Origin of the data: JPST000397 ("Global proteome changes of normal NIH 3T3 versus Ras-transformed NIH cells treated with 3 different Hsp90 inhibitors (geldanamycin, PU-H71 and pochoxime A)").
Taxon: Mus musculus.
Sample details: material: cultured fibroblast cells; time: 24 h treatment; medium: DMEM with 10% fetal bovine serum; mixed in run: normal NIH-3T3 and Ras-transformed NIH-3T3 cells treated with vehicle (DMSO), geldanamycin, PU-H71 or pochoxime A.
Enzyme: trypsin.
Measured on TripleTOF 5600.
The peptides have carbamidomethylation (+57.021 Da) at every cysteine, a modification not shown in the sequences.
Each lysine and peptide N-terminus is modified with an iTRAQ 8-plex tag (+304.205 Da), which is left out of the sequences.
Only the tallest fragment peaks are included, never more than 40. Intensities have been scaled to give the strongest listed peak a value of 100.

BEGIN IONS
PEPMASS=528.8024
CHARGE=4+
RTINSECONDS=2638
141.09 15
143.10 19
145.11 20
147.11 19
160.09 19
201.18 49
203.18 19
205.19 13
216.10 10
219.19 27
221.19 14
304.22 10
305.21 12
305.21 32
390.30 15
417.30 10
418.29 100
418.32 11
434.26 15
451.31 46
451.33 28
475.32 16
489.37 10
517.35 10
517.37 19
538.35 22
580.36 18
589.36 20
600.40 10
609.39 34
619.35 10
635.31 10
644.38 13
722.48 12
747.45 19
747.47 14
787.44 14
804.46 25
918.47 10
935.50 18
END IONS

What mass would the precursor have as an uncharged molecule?
Computed: 2111.180 Da. Method: (m/z − 1.00728) × 4.

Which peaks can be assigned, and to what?
538.35  y2 +SK
609.39  y3 +A
722.48  y4 +L
418.29  b1 +I
475.32  b2 +G
589.36  b3 +N
804.46  b6 +TGG
935.50  b7 +M
580.36  y8-H2O 2+
787.44  b6-NH3
918.47  b7-NH3
390.30  a1

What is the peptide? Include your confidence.
IGNTGGMLDNILASK
Confidence: 0.99
Competing matches: none in contention